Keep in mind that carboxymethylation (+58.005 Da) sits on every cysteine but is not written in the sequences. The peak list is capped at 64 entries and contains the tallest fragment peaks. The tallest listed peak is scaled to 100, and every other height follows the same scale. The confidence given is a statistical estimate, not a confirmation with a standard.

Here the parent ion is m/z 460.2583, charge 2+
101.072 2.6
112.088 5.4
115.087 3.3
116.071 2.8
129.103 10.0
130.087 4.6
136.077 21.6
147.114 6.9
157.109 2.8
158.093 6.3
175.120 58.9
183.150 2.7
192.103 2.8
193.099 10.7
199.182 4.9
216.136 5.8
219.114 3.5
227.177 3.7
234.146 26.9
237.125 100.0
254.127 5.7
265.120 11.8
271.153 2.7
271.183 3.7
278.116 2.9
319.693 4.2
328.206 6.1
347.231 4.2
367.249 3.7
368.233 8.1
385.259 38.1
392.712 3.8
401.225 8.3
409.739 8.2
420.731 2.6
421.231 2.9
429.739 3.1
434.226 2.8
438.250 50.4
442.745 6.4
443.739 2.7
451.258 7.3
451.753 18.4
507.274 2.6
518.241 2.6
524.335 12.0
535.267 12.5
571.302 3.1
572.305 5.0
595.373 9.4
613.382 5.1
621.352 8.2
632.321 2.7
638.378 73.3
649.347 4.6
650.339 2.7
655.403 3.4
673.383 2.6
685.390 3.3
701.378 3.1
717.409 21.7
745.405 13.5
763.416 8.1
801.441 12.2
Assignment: YTNRPLR (favoured, 75%)
Fragment assignments: 175.120 y1 +R; 385.259 y3 +PL; 271.183 y4++ +R; 655.403 y5 +N; 328.206 y5++; 265.120 b2 +YT; 535.267 b4 +NR; 632.321 b5 +P; 745.405 b6 +L; 157.109 y1-H2O; 158.093 y1-NH3; 367.249 y3-H2O; 368.233 y3-NH3; 524.335 y4-NH3; 638.378 y5-NH3; 319.693 y5-NH3++; 518.241 b4-NH3; 237.125 a2; 507.274 a4; 717.409 a6; 451.258 p-H2O++; 451.753 p-NH3++; 271.153 internal NR; 112.088 imm R-NH3; 136.077 imm Y

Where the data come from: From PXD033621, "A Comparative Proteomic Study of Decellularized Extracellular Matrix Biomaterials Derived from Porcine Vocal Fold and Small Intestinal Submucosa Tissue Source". The sample was taken from Sus scrofa. The protease here was trypsin. Instrument | Orbitrap Fusion.